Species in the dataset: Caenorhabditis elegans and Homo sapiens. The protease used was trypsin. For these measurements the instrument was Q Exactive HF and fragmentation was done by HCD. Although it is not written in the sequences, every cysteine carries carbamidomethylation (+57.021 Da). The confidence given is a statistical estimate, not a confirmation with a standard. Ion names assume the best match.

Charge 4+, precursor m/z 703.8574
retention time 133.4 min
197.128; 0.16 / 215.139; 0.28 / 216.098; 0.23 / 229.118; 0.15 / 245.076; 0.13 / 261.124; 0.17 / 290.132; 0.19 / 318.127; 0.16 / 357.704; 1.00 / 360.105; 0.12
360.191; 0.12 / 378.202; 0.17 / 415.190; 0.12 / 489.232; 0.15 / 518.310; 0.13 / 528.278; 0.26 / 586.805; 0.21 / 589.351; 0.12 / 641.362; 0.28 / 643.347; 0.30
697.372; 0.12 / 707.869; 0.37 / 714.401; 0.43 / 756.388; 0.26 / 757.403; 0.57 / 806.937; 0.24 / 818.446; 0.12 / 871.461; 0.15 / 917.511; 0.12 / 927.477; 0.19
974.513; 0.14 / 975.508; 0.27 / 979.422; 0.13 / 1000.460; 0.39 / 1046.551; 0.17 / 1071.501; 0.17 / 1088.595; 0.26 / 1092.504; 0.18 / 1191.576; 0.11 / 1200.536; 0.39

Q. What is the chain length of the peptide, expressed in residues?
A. Length: 24 residues.

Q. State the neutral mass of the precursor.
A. With 1.00728 as the proton mass, (m/z − 1.00728) × 4 = 2811.400 Da.

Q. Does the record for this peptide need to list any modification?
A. The answer is no.

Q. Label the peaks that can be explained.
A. [(197.128, "int. LT-H2O"), (215.139, "int. LT"), (229.118, "int. ID"), (245.076, "int. DE"), (357.704, "y6 2+"), (360.105, "int. DED"), (415.190, "b3"), (528.278, "b4"), (586.805, "y10 2+"), (641.362, "b5"), (643.347, "y11 2+"), (697.372, "y6-NH3"), (707.869, "y12 2+"), (714.401, "y6"), (756.388, "b6"), (757.403, "y13 2+"), (806.937, "y14 2+"), (871.461, "y15 2+"), (1000.460, "b8"), (1071.501, "b9"), (1200.536, "b10")]

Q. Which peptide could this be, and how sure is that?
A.
1. REEIIDEDAEVVELTELDPQASRR, probability 0.99

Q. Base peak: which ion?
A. The ion at m/z 357.704 is y6 2+, corresponding to the last 6 residues (PQASRR), charge 2+.

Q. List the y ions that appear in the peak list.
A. y6, y10, y11, y12, y13, y14 and y15.

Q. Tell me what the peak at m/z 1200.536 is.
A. The ion b10 accounts for m/z 1200.536: the first 10 residues (REEIIDEDAE), charge 1+.

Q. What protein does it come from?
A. DNaJ domain (Prokaryotic heat shock protein) (dnj-12, O45502, Caenorhabditis elegans), residues 350 to 373.